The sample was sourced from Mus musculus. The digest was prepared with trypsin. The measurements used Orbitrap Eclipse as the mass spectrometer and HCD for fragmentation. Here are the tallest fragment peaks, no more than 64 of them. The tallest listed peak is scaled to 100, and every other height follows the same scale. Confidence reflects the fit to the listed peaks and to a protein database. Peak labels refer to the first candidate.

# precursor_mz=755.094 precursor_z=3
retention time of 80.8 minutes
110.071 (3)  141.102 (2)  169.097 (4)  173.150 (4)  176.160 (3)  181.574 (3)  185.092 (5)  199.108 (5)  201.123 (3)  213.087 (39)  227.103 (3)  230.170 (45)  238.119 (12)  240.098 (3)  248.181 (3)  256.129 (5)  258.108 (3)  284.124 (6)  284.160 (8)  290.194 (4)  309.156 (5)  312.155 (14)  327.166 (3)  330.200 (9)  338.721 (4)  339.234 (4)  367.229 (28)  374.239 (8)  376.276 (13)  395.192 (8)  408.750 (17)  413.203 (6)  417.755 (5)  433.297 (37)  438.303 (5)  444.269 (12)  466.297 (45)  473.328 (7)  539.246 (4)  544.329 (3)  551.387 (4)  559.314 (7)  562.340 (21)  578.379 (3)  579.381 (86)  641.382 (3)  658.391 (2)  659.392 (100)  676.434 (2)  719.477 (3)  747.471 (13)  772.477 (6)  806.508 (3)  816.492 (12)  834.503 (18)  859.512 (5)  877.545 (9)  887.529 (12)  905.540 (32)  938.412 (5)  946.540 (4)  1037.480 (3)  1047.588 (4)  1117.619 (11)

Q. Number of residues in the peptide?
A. The peptide has 18 residues.

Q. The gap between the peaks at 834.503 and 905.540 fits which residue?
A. The spacing of 71.037 matches alanine (A), whose residue mass is 71.037.

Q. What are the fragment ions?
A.
376.276 y1
433.297 y2
562.340 y3
659.392 y4
330.200 y4++
772.477 y5
859.512 y6
946.540 y7
1047.588 y8
367.229 b1
466.297 b2
579.381 b3
290.194 b3++
676.434 b4
338.721 b4++
747.471 b5
374.239 b5++
834.503 b6
417.755 b6++
905.540 b7
1117.619 b9
559.314 b9++
544.329 y3-H2O
641.382 y4-H2O
816.492 b6-H2O
408.750 b6-H2O++
887.529 b7-H2O
444.269 b7-H2O++
339.234 a1
438.303 a2
551.387 a3
719.477 a5
806.508 a6
877.545 a7
141.102 internal-PA-CO
169.097 internal-PA
185.092 internal-PD-CO
199.108 internal-PE-CO
201.123 internal-VT
213.087 internal-PD
227.103 internal-PE
238.119 internal-PAS-H2O
256.129 internal-PAS
284.124 internal-APD
312.155 internal-PDV
327.166 internal-PASA
413.203 internal-PDVT
539.246 internal-PASAPD
110.071 Imm-H
230.170 whole tag

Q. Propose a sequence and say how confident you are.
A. (tmt)-HVLPASAPDVTSSLPEGK(tmt)
Confidence: near certain